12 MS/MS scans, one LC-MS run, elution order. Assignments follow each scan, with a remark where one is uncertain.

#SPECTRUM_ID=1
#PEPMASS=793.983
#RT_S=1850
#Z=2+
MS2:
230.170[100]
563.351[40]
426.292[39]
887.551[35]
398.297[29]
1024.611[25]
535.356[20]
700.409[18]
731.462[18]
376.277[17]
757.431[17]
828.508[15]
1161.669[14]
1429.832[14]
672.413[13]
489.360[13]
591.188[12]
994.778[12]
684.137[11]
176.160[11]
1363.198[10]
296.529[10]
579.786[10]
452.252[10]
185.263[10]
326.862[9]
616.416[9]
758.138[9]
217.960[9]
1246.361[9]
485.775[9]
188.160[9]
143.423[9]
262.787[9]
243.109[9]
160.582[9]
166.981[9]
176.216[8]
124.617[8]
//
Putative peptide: [+229.1629]-PVHHGVNQLK[+229.1629]
Confidence in the match: 99%
PTMs: a TMT 6/10/11-plex tag on the N-terminus and a TMT 6/10/11-plex tag on K10 | Cleavages seen: 8 of 9
Peak identities:
* 230.17 = intact tag
* 243.11 = int NQ
* 376.28 = y1
* 398.30 = a2
* 426.29 = b2
* 485.78 = b7²⁺
* 489.36 = y2
* 535.36 = a3
* 563.35 = b3
* 672.41 = a4
* 700.41 = b4
* 731.46 = y4
* 757.43 = b5
* 887.55 = y6
* 1024.61 = y7
* 1161.67 = y8

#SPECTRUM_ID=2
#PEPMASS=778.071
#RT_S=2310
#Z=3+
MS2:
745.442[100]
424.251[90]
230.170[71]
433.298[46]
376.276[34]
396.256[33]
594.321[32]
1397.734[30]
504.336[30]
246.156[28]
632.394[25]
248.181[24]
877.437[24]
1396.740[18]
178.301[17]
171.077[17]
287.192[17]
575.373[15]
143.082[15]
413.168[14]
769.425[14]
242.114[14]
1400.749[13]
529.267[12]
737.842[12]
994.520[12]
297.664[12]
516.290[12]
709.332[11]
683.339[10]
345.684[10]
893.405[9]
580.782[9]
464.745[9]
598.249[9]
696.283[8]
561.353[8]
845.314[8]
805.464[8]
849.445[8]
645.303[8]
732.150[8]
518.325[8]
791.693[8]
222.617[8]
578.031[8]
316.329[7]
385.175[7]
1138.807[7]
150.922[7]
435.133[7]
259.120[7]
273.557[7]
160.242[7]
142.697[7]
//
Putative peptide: [+229.1629]-GHP[+15.9949]GP[+15.9949]P[+15.9949]GP[+15.9949]P[+15.9949]GEQGLP[+15.9949]GAAGK[+229.1629]
Confidence in the match: 75%
Alternative assignments: another sequence or form, 25%
Peak identities:
* 143.08 = int AA
* 171.08 = int P[+15.9949]G
* 230.17 = intact tag
* 242.11 = int P[+15.9949]GA
* 287.19 = b1
* 297.66 = b4²⁺
* 376.28 = y1
* 396.26 = a2
* 413.17 = int P[+15.9949]P[+15.9949]GE
* 424.25 = b2
* 433.30 = y2
* 504.34 = y3
* 575.37 = y4
* 580.78 = b10²⁺
* 594.32 = b4
* 598.25 = int P[+15.9949]P[+15.9949]GEQG
* 632.39 = y5
* 645.30 = b11²⁺
* 709.33 = b12²⁺
* 737.84 = b13²⁺
* 745.44 = y6
* 849.45 = a7
* 877.44 = b7

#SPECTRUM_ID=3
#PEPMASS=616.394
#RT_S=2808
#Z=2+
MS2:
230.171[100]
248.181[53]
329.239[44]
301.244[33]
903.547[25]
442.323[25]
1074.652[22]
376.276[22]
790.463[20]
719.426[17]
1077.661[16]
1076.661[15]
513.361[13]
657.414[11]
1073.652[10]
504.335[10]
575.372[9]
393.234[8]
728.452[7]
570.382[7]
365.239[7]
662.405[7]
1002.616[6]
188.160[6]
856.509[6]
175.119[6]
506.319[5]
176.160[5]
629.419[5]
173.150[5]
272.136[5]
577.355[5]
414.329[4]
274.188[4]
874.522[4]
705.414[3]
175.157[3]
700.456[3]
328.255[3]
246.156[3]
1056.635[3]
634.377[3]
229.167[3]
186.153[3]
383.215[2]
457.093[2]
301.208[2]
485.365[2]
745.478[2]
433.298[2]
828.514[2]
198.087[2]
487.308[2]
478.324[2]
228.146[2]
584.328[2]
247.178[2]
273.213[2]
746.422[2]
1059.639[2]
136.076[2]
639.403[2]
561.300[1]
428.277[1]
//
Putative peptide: [+229.1629]-VLAGSAQK[+229.1629]
Confidence in the match: 99%
PTMs: a TMT 6/10/11-plex tag on the N-terminus and a TMT 6/10/11-plex tag on K8 | Cleavages seen: 7 of 7
Peak identities:
* 230.17 = intact tag
* 301.24 = a1
* 329.24 = b1
* 376.28 = y1
* 414.33 = a2
* 442.32 = b2
* 485.37 = a3
* 487.31 = y2-NH3
* 504.34 = y2
* 513.36 = b3
* 570.38 = b4
* 575.37 = y3
* 629.42 = a5
* 639.40 = b5-H2O
* 657.41 = b5
* 662.41 = y4
* 700.46 = a6
* 719.43 = y5
* 728.45 = b6
* 790.46 = y6
* 828.51 = a7
* 856.51 = b7
* 903.55 = y7

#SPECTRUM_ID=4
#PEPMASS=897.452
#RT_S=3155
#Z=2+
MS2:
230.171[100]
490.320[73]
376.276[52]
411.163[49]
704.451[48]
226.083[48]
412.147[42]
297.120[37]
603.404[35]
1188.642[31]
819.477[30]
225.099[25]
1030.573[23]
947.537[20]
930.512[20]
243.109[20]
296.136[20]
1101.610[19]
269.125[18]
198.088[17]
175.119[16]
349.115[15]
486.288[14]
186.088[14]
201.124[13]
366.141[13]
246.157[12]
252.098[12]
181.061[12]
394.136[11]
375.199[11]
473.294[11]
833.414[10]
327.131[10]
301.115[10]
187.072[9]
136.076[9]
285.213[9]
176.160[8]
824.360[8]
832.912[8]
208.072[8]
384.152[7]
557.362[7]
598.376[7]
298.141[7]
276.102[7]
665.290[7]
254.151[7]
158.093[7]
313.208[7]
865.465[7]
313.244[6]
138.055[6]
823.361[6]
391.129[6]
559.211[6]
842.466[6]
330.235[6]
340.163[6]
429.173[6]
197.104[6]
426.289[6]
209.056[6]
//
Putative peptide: QNADISAM[+15.9949]QDTINK[+229.1629]
Confidence in the match: 99%
PTMs: oxidation on M8 and a TMT 6/10/11-plex tag on K14 | Cleavages seen: 9 of 13
Peak identities:
* 158.09 = int NA-CO
* 186.09 = int NA
* 187.07 = int AD
* 201.12 = int IS
* 225.10 = b2-H2O
* 226.08 = b2-NH3
* 230.17 = intact tag
* 243.11 = b2
* 276.10 = int M[+15.9949]Q
* 296.14 = b3-H2O
* 297.12 = b3-NH3
* 301.12 = int NAD
* 376.28 = y1
* 391.13 = int M[+15.9949]QD
* 411.16 = b4-H2O
* 412.15 = b4-NH3
* 429.17 = b4
* 473.29 = y2-NH3
* 490.32 = y2
* 603.40 = y3
* 704.45 = y4
* 819.48 = y5
* 833.41 = y13²⁺
* 930.51 = y6-NH3
* 947.54 = y6
* 1030.57 = y7-CH4SO
* 1101.61 = y8-CH4SO
* 1188.64 = y9-CH4SO

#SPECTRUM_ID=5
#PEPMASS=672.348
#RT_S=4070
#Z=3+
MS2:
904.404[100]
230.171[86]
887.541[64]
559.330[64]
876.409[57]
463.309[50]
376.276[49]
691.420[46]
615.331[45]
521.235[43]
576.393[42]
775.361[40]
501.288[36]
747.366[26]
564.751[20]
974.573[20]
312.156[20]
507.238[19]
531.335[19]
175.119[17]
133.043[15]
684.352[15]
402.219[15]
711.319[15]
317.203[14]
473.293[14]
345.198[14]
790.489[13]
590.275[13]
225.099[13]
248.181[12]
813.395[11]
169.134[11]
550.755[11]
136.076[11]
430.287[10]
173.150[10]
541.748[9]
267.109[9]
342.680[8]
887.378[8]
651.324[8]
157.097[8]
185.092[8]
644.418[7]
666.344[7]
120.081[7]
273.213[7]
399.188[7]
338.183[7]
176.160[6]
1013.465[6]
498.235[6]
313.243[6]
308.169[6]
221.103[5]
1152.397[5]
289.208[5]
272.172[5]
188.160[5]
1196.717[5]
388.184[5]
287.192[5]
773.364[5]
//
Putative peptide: [+229.1629]-N[+0.9840]GVNC[+57.0215]EHSPVDLSK[+229.1629]
Confidence in the match: 99%
PTMs: a TMT 6/10/11-plex tag on the N-terminus, deamidation on N1, carbamidomethylation on C5 and a TMT 6/10/11-plex tag on K14 | Cleavages seen: 13 of 13
Peak identities:
* 133.04 = Imm-C(cam)
* 157.10 = int GV
* 185.09 = int SP
* 225.10 = int HS
* 230.17 = intact tag
* 267.11 = int EH
* 312.16 = int PVD
* 317.20 = a1
* 345.20 = b1
* 376.28 = y1
* 399.19 = int SPVD
* 402.22 = b2
* 463.31 = y2
* 473.29 = a3
* 501.29 = b3
* 521.24 = b7²⁺
* 564.75 = b8²⁺
* 576.39 = y3
* 615.33 = b4
* 666.34 = precursor-H2O³⁺
* 691.42 = y4
* 711.32 = b11-H2O²⁺
* 747.37 = a5
* 775.36 = b5
* 790.49 = y5
* 876.41 = a6
* 887.38 = b6-NH3
* 887.54 = y6
* 904.40 = b6
* 974.57 = y7

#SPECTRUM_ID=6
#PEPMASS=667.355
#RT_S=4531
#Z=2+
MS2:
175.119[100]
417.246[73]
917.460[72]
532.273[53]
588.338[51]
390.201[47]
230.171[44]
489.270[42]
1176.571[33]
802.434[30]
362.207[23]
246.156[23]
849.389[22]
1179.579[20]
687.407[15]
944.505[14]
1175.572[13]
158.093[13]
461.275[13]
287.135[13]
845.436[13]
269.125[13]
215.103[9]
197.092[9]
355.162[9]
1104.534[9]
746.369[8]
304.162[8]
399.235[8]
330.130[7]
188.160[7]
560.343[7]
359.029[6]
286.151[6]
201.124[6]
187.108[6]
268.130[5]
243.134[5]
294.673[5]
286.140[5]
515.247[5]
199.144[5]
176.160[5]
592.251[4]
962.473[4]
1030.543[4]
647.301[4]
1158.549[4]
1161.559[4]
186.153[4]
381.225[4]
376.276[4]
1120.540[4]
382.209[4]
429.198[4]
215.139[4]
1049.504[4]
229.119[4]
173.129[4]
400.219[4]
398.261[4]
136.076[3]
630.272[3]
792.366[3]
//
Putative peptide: [+229.1629]-C[+57.0215]VVVDDIER
Confidence in the match: 99%
PTMs: a TMT 6/10/11-plex tag on the N-terminus and carbamidomethylation on C1 | Cleavages seen: 8 of 8
Peak identities:
* 158.09 = y1-NH3
* 175.12 = y1
* 187.11 = int VD-CO
* 199.14 = int VV
* 201.12 = int DI-CO
* 215.10 = int VD
* 215.14 = int IE-CO
* 229.12 = int DI
* 230.17 = intact tag
* 243.13 = int IE
* 286.15 = y2-H2O
* 287.14 = y2-NH3
* 304.16 = y2
* 330.13 = int VDD
* 362.21 = a1
* 390.20 = b1
* 399.24 = y3-H2O
* 400.22 = y3-NH3
* 417.25 = y3
* 429.20 = int VVDD
* 461.28 = a2
* 489.27 = b2
* 515.25 = y4-NH3
* 532.27 = y4
* 560.34 = a3
* 588.34 = b3
* 630.27 = y5-NH3
* 647.30 = y5
* 687.41 = b4
* 746.37 = y6
* 802.43 = b5
* 845.44 = y7
* 917.46 = b6
* 944.51 = y8
* 1030.54 = b7

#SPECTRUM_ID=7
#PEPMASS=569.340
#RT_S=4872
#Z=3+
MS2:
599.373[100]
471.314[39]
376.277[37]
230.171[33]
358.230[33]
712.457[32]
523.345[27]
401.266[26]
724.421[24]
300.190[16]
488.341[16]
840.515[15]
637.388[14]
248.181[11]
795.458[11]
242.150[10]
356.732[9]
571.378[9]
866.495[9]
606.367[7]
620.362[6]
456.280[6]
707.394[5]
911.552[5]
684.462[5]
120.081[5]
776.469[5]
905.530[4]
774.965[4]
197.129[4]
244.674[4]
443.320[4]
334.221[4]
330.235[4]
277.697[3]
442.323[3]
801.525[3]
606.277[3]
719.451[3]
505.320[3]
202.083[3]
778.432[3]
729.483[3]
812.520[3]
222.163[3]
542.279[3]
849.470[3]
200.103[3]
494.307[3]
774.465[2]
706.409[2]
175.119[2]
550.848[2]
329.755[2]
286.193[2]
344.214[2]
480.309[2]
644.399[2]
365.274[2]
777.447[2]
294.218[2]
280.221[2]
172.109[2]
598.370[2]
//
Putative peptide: [+229.1629]-QLQLQAASNFK[+229.1629]
Confidence in the match: 99%
PTMs: a TMT 6/10/11-plex tag on the N-terminus and a TMT 6/10/11-plex tag on K11 | Cleavages seen: 10 of 10
Peak identities:
* 120.08 = Imm-F
* 172.11 = int QA-CO
* 200.10 = int QA
* 202.08 = int SN
* 230.17 = intact tag
* 242.15 = int LQ
* 330.24 = a1
* 358.23 = b1
* 376.28 = y1
* 443.32 = a2
* 471.31 = b2
* 523.35 = y2
* 571.38 = a3
* 599.37 = b3
* 620.36 = y3-NH3
* 637.39 = y3
* 684.46 = a4
* 706.41 = y4-H2O
* 707.39 = y4-NH3
* 712.46 = b4
* 724.42 = y4
* 777.45 = y5-H2O
* 778.43 = y5-NH3
* 795.46 = y5
* 812.52 = a5
* 840.52 = b5
* 849.47 = y6-NH3
* 866.50 = y6
* 911.55 = b6

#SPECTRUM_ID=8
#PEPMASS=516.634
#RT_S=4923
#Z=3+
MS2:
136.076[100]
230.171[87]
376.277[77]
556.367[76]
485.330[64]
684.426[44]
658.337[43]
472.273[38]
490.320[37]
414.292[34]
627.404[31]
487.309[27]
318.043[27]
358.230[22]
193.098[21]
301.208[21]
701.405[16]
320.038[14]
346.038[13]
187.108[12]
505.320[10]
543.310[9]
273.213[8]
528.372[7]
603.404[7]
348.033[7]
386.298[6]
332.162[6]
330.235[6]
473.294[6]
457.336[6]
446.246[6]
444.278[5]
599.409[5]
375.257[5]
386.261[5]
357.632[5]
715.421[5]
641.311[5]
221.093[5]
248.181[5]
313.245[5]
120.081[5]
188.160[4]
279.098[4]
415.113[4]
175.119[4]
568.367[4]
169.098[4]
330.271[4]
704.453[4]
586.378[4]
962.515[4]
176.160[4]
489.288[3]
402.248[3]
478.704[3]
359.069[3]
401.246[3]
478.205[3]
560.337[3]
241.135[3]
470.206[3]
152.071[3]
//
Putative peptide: [+229.1629]-ALAAAGYDVE[-18.0106]K[+229.1629]
Confidence in the match: 60%
Alternative assignments: [+229.1629]-ALAAAGYD[-18.0106]VEK[+229.1629], 5%; another sequence or form, 35%
Peak identities for the leading candidate:
* 136.08 = Imm-Y
* 193.10 = int GY-CO
* 221.09 = int GY
* 230.17 = intact tag
* 273.21 = a1
* 279.10 = int YD
* 301.21 = b1
* 376.28 = y1
* 386.30 = a2
* 414.29 = b2
* 457.34 = a3
* 485.33 = b3
* 487.31 = y2
* 528.37 = a4
* 556.37 = b4
* 568.37 = y3-H2O
* 586.38 = y3
* 599.41 = a5
* 627.40 = b5
* 684.43 = b6
* 701.41 = y4
* 962.52 = b8

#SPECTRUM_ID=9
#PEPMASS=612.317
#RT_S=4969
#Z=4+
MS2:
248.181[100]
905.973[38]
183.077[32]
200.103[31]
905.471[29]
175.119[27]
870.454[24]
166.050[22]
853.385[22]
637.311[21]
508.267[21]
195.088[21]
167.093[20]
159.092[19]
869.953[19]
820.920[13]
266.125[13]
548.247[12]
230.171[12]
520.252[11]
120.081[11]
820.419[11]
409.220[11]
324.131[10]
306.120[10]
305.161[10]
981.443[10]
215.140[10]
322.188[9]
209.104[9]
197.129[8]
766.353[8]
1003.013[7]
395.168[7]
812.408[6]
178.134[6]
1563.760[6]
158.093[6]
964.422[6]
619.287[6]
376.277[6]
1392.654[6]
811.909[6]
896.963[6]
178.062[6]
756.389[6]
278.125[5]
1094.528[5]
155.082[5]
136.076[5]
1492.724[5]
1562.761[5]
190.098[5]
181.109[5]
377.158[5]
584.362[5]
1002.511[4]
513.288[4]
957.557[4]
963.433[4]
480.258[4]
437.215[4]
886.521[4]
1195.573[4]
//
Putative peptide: [+229.1629]-AQLEGHAVQSTLQSEEWFR at M+1
Confidence in the match: 99%
PTMs: a TMT 6/10/11-plex tag on the N-terminus | Cleavages seen: 9 of 18
Peak identities:
* 120.08 = Imm-F
* 158.09 = y1-NH3
* 159.09 = Imm-W
* 175.12 = y1
* 230.17 = intact tag
* 266.13 = int GHA
* 305.16 = y2-NH3
* 306.12 = int EGH-H2O
* 322.19 = y2
* 324.13 = int EGH
* 395.17 = int EGHA
* 437.22 = int LEGH
* 508.27 = y3
* 637.31 = y4
* 766.35 = y5
* 853.39 = y6
* 963.43 = y7-H2O
* 964.42 = y7-NH3
* 981.44 = y7
* 1094.53 = y8
* 1195.57 = y9
* 1392.65 = y11-H2O
* 1562.76 = y13-H2O
* 1563.76 = y13-H2O 13C

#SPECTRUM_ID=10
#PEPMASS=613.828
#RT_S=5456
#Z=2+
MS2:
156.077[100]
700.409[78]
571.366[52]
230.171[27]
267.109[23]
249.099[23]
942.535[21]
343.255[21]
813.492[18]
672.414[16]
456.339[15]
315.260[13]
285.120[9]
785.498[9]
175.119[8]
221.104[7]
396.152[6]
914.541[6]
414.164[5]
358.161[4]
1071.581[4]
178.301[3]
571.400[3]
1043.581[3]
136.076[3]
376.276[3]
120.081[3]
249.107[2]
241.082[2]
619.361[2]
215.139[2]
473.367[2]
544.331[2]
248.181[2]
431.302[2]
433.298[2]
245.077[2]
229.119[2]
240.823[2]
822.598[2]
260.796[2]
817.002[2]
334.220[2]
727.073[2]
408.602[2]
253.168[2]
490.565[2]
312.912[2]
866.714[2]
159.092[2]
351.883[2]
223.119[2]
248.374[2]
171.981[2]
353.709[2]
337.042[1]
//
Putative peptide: [+229.1629]-ILDEIEEH
Confidence in the match: 99%
PTMs: a TMT 6/10/11-plex tag on the N-terminus | Cleavages seen: 7 of 7
Peak identities:
* 156.08 = y1
* 229.12 = int LD
* 230.17 = intact tag
* 245.08 = int DE
* 267.11 = y2-H2O
* 285.12 = y2
* 315.26 = a1
* 343.26 = b1
* 358.16 = int LDE
* 396.15 = y3-H2O
* 414.16 = y3
* 456.34 = b2
* 571.37 = b3
* 672.41 = a4
* 700.41 = b4
* 785.50 = a5
* 813.49 = b5
* 914.54 = a6
* 942.54 = b6
* 1043.58 = a7
* 1071.58 = b7

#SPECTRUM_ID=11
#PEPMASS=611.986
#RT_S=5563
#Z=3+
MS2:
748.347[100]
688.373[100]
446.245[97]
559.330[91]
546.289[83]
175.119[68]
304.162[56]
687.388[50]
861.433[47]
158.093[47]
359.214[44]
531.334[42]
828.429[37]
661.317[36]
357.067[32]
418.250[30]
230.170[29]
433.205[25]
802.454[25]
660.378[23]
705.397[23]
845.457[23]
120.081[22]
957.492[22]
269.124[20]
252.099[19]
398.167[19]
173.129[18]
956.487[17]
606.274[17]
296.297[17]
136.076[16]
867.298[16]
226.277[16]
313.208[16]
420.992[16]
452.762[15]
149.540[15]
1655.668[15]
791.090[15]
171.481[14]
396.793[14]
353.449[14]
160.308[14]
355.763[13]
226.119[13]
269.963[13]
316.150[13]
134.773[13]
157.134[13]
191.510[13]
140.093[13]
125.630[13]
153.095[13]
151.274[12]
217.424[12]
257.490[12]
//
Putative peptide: [+229.1629]-ESLERQ[+0.9840]LSDIEER
Confidence in the match: 90%
PTMs: a TMT 6/10/11-plex tag on the N-terminus and deamidation on Q6 | Cleavages seen: 11 of 12
Peak identities:
* 158.09 = y1-NH3
* 175.12 = y1
* 230.17 = intact tag
* 304.16 = y2
* 316.15 = int LSD
* 359.21 = b1
* 418.25 = a2
* 433.21 = y3
* 446.25 = b2
* 531.33 = a3
* 546.29 = y4
* 559.33 = b3
* 660.38 = a4
* 661.32 = y5
* 688.37 = b4
* 748.35 = y6
* 861.43 = y7
* 956.49 = b6-NH3

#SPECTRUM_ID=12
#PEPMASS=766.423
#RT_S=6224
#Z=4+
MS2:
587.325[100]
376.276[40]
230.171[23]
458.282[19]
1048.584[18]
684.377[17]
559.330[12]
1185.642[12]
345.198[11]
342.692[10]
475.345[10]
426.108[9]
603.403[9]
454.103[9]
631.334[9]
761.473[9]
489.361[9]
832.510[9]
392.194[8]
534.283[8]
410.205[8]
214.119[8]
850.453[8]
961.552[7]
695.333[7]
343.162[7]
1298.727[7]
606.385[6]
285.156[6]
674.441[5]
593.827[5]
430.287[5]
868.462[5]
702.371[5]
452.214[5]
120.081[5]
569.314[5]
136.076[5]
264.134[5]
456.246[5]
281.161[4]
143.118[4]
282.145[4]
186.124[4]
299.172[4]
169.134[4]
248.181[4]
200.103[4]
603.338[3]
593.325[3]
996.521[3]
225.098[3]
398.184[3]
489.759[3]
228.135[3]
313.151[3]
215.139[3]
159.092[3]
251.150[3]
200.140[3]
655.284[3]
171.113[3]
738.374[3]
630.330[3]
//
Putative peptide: [+229.1629]-DLEPPSQAAGINVEIIHSEASANLK[+229.1629] at M+1
Confidence in the match: 98%
PTMs: a TMT 6/10/11-plex tag on the N-terminus and a TMT 6/10/11-plex tag on K25 | Cleavages seen: 16 of 24
Peak identities:
* 143.12 = int GI-CO
* 171.11 = int GI
* 186.12 = int NV-CO
* 200.10 = int QA
* 200.14 = int IN-CO
* 214.12 = int NV
* 225.10 = int HS
* 228.14 = int IN
* 230.17 = intact tag
* 251.15 = int IH
* 264.13 = int PPS-H2O
* 282.15 = int PPS
* 285.16 = int GIN
* 299.17 = int ANL
* 313.15 = int PSQ
* 343.16 = int NVE
* 345.20 = b1
* 376.28 = y1
* 410.21 = int PPSQ
* 430.29 = a2
* 456.25 = int INVE
* 458.28 = b2
* 489.36 = y2
* 559.33 = a3
* 569.31 = b3-H2O
* 587.33 = b3
* 593.33 = y9²⁺
* 593.83 = y9²⁺ 13C
* 603.40 = y3
* 674.44 = y4
* 684.38 = b4
* 761.47 = y5
* 832.51 = y6
* 850.45 = b6-H2O
* 868.46 = b6
* 961.55 = y7
* 996.52 = b7
* 1048.58 = y8
* 1185.64 = y9
* 1298.73 = y10

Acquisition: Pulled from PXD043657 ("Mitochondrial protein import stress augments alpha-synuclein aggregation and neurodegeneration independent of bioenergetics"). Species of origin: Mus musculus. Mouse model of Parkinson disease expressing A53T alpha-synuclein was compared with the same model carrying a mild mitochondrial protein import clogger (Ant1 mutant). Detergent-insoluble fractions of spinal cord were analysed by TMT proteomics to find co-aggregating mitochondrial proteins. Sample details: material: spinal cord, Triton X-100 insoluble fraction; extract: 0.5% Triton X-100 insoluble fraction. Digestion protease: trypsin. Spectra were acquired on Orbitrap Fusion Lumos.